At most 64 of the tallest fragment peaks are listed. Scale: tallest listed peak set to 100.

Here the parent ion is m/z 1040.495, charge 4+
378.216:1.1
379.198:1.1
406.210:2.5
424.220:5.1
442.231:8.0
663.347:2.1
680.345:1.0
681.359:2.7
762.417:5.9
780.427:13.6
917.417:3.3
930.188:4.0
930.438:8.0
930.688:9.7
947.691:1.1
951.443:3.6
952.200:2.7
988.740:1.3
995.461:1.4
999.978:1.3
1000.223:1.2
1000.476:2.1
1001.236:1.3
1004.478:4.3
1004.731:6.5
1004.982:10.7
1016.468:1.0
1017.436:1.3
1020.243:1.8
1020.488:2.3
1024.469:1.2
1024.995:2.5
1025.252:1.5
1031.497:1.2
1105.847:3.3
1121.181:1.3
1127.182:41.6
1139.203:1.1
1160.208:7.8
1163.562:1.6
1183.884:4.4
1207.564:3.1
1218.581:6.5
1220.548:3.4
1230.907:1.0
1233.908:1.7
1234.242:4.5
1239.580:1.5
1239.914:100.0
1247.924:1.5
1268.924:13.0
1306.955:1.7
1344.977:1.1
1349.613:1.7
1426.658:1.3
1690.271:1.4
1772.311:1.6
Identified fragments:
b5-H2O	424.220
b5	442.231
b8-H2O	663.347
b8	681.359
b9-H2O	762.417
b9	780.427
y16(2+)	917.417
y26(3+)	951.443
y9-H2O	1000.476
y38(4+)	1004.478
y38(4+)+i	1004.731
y38(4+)+2i	1004.982
y31(3+)	1127.182
y32(3+)	1160.208
b24(2+)	1163.562
y33(3+)	1183.884
y34(3+)	1207.564
y35(3+)	1239.914
b37(3+)	1247.924
y36(3+)	1268.924
y12	1349.613
y26(2+)	1426.658
y31(2+)	1690.271
Peptide candidates: {"SGPLSPAAVPGNQMPPRPPSGQSDSIM(+15.99)HPSM(+15.99)NQSSIAQDR": 0.90}
Modified residues: oxidation on M27 and oxidation on M31
Formula: C171H276N54O61S3
Monoisotopic mass: 4157.9317 Da
Share of listed intensity explained: 76%
Cleavages seen: 11 of 39
Order not shown by the fragments: S1-G2, P3-L4, P10-M14, P15-D24, S25-H28, P29-A37, Q38-R40

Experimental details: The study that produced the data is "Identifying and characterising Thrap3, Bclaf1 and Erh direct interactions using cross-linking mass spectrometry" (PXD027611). Derived from Mus musculus. Sample conditions: strain: mouse embryonic stem cells; material: nuclear extract; treatment: DSSO cross-linking; extract: anti-ARID1A immunoprecipitation, high-pH reversed-phase fractionated. Enzymatic digestion was performed using trypsin. Acquisition: CID on Orbitrap Fusion Lumos.